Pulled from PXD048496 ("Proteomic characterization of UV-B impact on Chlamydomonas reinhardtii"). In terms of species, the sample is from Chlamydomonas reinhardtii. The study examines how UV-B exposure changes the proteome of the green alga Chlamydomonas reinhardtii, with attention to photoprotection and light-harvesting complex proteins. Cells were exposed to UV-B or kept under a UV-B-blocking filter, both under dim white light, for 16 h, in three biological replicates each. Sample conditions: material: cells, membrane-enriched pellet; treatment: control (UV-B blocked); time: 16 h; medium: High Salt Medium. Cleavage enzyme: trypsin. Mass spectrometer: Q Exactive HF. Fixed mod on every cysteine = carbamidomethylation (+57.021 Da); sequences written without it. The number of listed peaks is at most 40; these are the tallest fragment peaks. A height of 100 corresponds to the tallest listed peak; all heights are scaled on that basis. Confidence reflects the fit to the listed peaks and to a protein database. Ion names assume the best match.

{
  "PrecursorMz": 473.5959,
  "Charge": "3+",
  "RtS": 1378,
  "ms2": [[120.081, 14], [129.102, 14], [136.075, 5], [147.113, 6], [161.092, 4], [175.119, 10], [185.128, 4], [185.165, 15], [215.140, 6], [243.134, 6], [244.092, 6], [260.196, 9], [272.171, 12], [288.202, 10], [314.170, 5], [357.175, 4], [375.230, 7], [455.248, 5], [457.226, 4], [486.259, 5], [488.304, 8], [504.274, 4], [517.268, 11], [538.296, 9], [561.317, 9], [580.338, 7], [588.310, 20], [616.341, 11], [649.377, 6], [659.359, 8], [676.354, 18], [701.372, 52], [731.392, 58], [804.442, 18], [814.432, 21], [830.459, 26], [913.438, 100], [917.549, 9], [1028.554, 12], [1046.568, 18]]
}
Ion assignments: 147.113 y1 | 561.317 y5 | 676.354 y6 | 804.442 y7 | 1046.568 y9 | 580.338 y10^2 | 659.359 y12^2 | 129.102 y1-H2O | 1028.554 y9-H2O | 161.092 a2
Putative peptide: TSALELKDIETAK [99%]
Molecular formula: C61H107N15O23; Theoretical neutral mass: 1417.7664 Da; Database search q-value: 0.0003; From protein: Translation initiation factor eIF2B subunit alpha (CHLRE_16g687518v5, A0A2K3CW67); Protein positions: 111-123; Organism: Chlamydomonas reinhardtii; Precursor neutral mass: 1417.766 Da; Residues whose order the peaks leave open: S2-A3, E5-L6, I9-A12